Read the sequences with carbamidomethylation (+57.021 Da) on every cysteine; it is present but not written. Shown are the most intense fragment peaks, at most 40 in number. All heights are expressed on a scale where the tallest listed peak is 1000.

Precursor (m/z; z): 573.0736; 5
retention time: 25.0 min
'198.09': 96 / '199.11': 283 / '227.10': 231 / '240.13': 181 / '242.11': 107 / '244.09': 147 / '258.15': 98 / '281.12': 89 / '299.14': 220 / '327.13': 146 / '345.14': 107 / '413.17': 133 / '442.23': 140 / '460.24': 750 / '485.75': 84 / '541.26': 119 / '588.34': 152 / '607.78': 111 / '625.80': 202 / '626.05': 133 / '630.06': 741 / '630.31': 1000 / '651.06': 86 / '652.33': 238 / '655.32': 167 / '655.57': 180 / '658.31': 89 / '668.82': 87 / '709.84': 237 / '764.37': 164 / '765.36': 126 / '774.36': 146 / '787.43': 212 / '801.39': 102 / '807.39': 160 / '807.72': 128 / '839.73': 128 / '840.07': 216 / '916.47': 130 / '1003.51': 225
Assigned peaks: y_4 (460.24); internal TP (199.11); y_12++ (652.33); y_13++ (709.84); internal PE (227.10); y_9 (1003.51); y_23+++ isotope (840.07); y_7 (787.43); y_21+++ (764.37); y_22+++ (807.39); y_5 (588.34); b_3 (244.09); y_14++ (774.36); b_4-H2O (327.13); y_4-H2O (442.23); internal PEGE (413.17); y_8 (916.47); y_23+++ (839.73); y_14-H2O++ (765.36); internal PEGEK (541.26); b_4 (345.14); y_2-H2O (258.15)
Top candidate: GDATPEGEKATEKEN[Deamidated]GDKSEAQKPSEK 0.90
Modified residues: deamidation on N15 | Chemical formula: C116H189N33O51 | Monoisotopic mass: 2860.3210 Da | Precursor error: +3.7 ppm | Share of listed intensity explained: 53% | Protein: Hypoxia up-regulated protein 1 (HYOU1, Q9Y4L1) | Species: Homo sapiens | Neutral mass: 2860.332 Da

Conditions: Organism: Homo sapiens. Recorded for this sample: material: colon mucosa biopsy (sigmoid); clinical group: ulcerative colitis (non-inflamed tissue); method: nanoLC C18, Q Exactive Plus, positive DDA, label-free. Proteins were proteolysed with trypsin. Fragmentation used: HCD.